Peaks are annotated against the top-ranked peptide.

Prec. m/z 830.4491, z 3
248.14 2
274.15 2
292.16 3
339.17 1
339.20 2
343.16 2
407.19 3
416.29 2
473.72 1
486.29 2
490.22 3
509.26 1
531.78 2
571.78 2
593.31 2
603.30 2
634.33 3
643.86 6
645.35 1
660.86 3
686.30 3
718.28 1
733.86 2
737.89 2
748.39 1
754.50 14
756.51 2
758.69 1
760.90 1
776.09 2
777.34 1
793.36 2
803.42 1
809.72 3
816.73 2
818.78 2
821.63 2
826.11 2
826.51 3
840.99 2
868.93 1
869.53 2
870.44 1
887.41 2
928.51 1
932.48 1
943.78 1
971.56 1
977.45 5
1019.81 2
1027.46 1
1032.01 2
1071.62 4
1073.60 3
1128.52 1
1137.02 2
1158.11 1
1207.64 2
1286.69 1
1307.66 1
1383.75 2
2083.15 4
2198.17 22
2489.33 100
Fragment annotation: 416.29 y3, 754.50 y6, 869.53 y7, 1071.62 y9, 1286.69 y11, 643.86 y11²⁺, 928.51 y16²⁺, 2083.15 y19, 2198.17 y20, 776.09 y21³⁺, 292.16 b2, 407.19 b3, 634.33 b6, 977.45 b9, 1158.11 b21²⁺, 274.15 b2-H2O, 593.31 b11-H2O²⁺, 2489.33 prec, 343.16 internal DGGI
Hits:
1) YKDGGIDEVLINTTTDPQLLKR - fairly confident
PTMs: none
Calculated monoisotopic mass: 2488.3173 Da
Explained intensity: 69%
Bond coverage: 11 of 21
Protein match: Hypothetical lipoprotein (Fjoh_2036, A5FIA1)
Location: 52-73
Protein's organism: Flavobacterium johnsoniae
Precursor neutral mass: 2488.325 Da
Order not fixed by the main ion series: G4-I6, D7-V9, N12-T13, P17-L19, L20-K21

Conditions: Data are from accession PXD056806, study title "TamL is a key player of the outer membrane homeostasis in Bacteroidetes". Derived from Flavobacterium johnsoniae. Experimental condition: medium: CYE medium. The peptides come from proteins digested with trypsin. Instrument | timsTOF Pro.